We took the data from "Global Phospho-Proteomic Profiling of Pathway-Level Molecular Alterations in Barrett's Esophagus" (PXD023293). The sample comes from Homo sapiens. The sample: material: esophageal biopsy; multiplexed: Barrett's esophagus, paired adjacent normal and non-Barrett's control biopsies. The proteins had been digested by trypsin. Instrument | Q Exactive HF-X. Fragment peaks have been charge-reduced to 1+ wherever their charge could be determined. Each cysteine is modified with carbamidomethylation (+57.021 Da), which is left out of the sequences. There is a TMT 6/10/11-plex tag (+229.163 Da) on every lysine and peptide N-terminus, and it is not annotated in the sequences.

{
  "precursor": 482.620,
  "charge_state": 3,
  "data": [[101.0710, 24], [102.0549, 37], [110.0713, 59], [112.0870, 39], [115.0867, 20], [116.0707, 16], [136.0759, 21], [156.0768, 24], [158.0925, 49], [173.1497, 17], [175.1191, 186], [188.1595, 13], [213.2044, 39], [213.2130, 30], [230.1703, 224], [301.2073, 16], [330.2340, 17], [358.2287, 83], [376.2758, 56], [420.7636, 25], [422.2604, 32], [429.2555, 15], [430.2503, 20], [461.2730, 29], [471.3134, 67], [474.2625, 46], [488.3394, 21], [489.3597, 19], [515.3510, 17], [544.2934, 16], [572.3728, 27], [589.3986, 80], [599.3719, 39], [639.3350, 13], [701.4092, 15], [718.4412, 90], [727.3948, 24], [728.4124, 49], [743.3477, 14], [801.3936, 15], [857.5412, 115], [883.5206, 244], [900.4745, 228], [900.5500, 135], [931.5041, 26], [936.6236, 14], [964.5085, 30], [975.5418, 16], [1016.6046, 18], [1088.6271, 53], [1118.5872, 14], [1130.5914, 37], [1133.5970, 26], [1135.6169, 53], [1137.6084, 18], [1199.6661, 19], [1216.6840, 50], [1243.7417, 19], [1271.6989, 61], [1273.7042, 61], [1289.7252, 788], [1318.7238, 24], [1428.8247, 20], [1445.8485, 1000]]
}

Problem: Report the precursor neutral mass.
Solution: It comes to 1444.838 Da, via (m/z − 1.00728) × 3.

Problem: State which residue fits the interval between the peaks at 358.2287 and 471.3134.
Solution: A gap of 113.0847 fits leucine or isoleucine (L/I), residue mass 113.0841.

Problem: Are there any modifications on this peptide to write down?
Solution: None.

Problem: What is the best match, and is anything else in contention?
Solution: {"QLQEEGKR": 0.99}

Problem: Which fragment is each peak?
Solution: 1445.8485 -> prec+, 230.1703 -> tag ion, 175.1191 -> y1+, 718.4412 -> y4+, 358.2287 -> b1+, 589.3986 -> y3+, 471.3134 -> b2+, 1088.6271 -> y7+, 728.4124 -> b4+, 158.0925 -> y1-NH3+, 599.3719 -> b3+, 112.0870 -> imm(R-NH3), 102.0549 -> imm(E), 572.3728 -> y3-NH3+, 101.0710 -> imm(Q), 330.2340 -> a1+, 515.3510 -> y2-NH3+, 975.5418 -> y6+, 701.4092 -> y4-NH3+

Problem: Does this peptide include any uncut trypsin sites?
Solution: Missed after K7; count 1.

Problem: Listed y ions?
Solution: y1, y3, y4, y6 and y7.

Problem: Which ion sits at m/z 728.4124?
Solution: It is b4+ at m/z 728.4124: the first 4 residues (QLQE), charge 1+.

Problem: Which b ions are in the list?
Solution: b1, b2, b3 and b4.